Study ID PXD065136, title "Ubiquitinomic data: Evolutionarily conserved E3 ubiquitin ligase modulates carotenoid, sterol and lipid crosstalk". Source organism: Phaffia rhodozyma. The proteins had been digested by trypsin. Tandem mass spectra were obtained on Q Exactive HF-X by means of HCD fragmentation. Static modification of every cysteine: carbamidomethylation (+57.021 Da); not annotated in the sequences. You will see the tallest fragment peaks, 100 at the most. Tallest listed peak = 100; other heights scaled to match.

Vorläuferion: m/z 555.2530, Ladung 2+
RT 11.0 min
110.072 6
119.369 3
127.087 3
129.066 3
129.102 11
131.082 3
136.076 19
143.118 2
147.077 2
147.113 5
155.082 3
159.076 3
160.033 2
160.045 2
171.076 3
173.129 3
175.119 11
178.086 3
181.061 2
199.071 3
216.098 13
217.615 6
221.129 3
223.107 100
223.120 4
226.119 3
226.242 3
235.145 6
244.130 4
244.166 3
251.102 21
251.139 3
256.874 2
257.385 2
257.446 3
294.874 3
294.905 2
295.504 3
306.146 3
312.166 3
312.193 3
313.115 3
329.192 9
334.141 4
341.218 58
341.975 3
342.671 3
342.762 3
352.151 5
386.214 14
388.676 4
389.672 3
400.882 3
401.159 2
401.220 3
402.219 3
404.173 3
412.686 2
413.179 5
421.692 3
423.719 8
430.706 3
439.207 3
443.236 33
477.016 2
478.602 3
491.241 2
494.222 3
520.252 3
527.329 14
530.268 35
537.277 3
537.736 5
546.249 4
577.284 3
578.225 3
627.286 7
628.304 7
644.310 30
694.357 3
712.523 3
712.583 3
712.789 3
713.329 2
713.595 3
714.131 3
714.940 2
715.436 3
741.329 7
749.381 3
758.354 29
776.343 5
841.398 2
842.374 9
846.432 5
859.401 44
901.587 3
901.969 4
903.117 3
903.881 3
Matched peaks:
y1 175.119
y3 329.192
y4 386.214
y5 443.236
y6 530.268
y7 644.310
y8 758.354
y9 859.401
b2 251.102
b3 352.151
y3-NH3 312.166
y7-NH3 627.286
y8-NH3 741.329
y9-H2O 841.398
y9-NH3 842.374
y9-NH3++ 421.692
b3-H2O 334.141
a2 223.107
prec-H2O++ 546.249
internal-GP-CO 127.087
internal-GP 155.082
internal-TN 216.098
imm Y 136.076
ID: SYTNNSGGPGR - almost certain
Calculated mass: 1108.4897 Da
Bond coverage: 8 of 10